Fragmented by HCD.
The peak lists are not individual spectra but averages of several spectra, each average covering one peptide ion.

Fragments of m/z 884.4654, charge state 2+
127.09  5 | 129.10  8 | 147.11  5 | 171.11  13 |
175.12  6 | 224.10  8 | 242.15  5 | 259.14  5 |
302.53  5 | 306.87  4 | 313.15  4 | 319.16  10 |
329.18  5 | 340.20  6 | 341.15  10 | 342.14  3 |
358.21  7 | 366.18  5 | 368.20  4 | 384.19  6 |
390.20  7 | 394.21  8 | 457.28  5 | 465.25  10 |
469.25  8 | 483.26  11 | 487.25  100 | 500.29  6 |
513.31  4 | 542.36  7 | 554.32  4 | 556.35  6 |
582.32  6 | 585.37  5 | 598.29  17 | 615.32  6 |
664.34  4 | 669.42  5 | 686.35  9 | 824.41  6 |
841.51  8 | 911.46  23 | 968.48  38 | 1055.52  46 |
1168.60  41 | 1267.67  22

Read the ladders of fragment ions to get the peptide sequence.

The precursor m/z of 884.4654 at charge 2+ translates to a neutral mass of 1766.916 Da.

Start at 19.018 (water plus a proton) and follow the y series from the C-terminus:
y1 147.11: +128.09 = K
y3 319.16: +172.05 = a mass that would fit D + G
y4 390.20: +71.04 = A
y5 487.25: +97.05 = P
y6 615.32: +128.07 = Q
y7 686.35: +71.03 = A
y9 911.46: +225.11 = a mass that would fit P + Q
y10 968.48: +57.02 = G
y11 1055.52: +87.04 = S
y12 1168.60: +113.08 = L/I
y13 1267.67: +99.07 = V
Going from the last y ion to the whole peptide (MH+): 500.25 = an unassigned stretch

The b-ion series, read from the N-terminus, with a start of 1.007 (one proton):
b2 171.11: +170.10 = a mass that would fit A + V, or G + L/I
b3 242.15: +71.04 = A
b4 329.18: +87.03 = S

Joining the ladders at b 329.18 and y 1267.67: 172.08 = a mass that would fit A + T

What the steps support is [gap 170.10]AS[gap 172.08]VLSG[gap 225.11]AQPA[gap 172.05]K; they leave the rest open. L stands for leucine or isoleucine, which have the same mass.

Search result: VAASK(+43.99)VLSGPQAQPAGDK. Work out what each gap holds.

VA accounts for the 170.10 gap (calc. 170.106).
K(+43.99) accounts for the 172.08 gap (calc. 172.085).
PQ accounts for the 225.11 gap (calc. 225.111).
GD accounts for the 172.05 gap (calc. 172.048).
The whole peptide comes to 1766.916 Da, against 1766.916 measured.

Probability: 0.99
Annotated peaks: 487.25: y5, 1055.52: y11, 1168.60: y12, 968.48: y10, 911.46: y9, 1267.67: y13, 598.29: y6-NH3, 171.11: b2, 483.26: b5-H2O, 319.16: y3, 341.15: internal PAGD, 686.35: y7, 129.10: y1-H2O, 469.25: y5-H2O, 390.20: y4, 582.32: b6-H2O, 615.32: y6, 242.15: b3, 147.11: y1, 329.18: b4, 368.20: internal AQPA